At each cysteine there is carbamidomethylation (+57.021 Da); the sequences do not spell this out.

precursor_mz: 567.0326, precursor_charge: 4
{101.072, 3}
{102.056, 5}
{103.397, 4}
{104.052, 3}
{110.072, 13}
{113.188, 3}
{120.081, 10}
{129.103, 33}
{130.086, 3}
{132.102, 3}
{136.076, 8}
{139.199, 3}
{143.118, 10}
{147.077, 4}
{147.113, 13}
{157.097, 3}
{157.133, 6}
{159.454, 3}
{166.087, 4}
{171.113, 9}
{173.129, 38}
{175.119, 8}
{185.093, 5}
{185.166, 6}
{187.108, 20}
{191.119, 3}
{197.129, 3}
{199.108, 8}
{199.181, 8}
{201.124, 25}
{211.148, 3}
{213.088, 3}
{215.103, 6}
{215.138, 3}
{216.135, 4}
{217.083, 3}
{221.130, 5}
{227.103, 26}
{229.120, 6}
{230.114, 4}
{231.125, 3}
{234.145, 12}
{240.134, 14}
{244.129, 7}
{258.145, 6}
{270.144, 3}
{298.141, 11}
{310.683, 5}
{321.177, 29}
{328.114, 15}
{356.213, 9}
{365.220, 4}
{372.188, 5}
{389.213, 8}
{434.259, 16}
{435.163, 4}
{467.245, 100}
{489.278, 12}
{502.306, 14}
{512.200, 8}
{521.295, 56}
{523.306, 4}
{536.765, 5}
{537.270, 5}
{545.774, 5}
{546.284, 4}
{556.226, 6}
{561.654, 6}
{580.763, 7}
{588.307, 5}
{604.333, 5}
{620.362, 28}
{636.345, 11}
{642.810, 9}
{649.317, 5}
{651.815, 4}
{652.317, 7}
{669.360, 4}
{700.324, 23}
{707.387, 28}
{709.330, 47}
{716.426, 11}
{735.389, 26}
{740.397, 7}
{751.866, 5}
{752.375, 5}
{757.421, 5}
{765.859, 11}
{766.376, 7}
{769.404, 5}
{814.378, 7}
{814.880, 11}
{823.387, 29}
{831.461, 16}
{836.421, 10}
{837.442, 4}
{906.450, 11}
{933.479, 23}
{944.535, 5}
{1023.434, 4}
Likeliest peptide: EKHNFLHPSPDDLDVSLSSK (prob. 0.99)
Modified residues: none
Theoretical neutral mass: 2264.1073 Da
Error: -2.7 ppm
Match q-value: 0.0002
Order not fixed by the main ion series: E1-K2, H3-F5, P8-S9, P10-D11
Ion assignments:
147.113 y1
234.145 y2
321.177 y3
434.259 y4
521.295 y5
620.362 y6
310.683 y6++
735.389 y7
537.270 y15+++
258.145 b2
769.404 b6
906.450 b7
545.774 b9++
651.815 b11++
709.330 b12++
765.859 b13++
823.387 b14++
129.103 y1-H2O
130.086 y1-NH3
216.135 y2-H2O
831.461 y8-NH3
240.134 b2-H2O
752.375 b6-NH3
536.765 b9-H2O++
642.810 b11-H2O++
700.324 b12-H2O++
814.378 b14-H2O++
814.880 b14-NH3++
102.056 a1
328.114 internal PDD
512.200 internal PSPDD
556.226 internal PDDLD
110.072 immonium H
120.081 immonium F
652.317 b11++ isotope
Apparently also in the isolation window: SLPEAFGGLSR [z=2] - y1 175.119, b2 201.124, y5 489.278, y6 636.345, y7 707.387, y8 836.421, y9 933.479

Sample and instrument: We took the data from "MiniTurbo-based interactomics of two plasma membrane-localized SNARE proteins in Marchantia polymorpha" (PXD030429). Organism(s): Marchantia polymorpha. Peptides were generated by digestion with trypsin. Mass spectrometer: Q Exactive. Fragmentation method: HCD.